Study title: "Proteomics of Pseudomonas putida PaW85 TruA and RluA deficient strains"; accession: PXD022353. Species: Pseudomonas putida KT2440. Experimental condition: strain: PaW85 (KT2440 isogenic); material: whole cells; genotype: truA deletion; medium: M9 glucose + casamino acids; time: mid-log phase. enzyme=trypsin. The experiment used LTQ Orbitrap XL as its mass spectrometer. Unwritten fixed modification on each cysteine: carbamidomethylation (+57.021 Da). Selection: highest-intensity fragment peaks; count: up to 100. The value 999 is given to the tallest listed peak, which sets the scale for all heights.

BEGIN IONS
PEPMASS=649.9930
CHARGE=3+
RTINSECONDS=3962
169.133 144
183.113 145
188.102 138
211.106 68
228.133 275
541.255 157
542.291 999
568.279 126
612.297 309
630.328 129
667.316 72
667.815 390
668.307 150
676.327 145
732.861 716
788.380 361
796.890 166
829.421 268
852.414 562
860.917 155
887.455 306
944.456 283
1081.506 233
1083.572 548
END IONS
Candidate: LNQQLQAAHDAQQQAQR
Chance of being right: 0.99
Molecular formula: C79H130N30O28
Calculated monoisotopic mass: 1946.9671 Da
Precursor mass error: -5.1 ppm
Explained intensity: 63%
Protein's organism: Pseudomonas putida
Observed mass: 1946.957 Da
Residues the ladder does not order: L1-N2, A11-Q12, Q13-R17
Fragment assignments: b2-NH3 at 211.106; b2 at 228.133; y9²⁺ at 541.255; y11²⁺ at 612.297; y5 at 630.328; y12-H2O²⁺ at 667.316; y12-NH3²⁺ at 667.815; y12²⁺ at 676.327; y13²⁺ at 732.861; y14-NH3²⁺ at 788.380; y14²⁺ at 796.890; y7 at 829.421; y15-NH3²⁺ at 852.414; y15²⁺ at 860.917; y8 at 944.456; y9 at 1081.506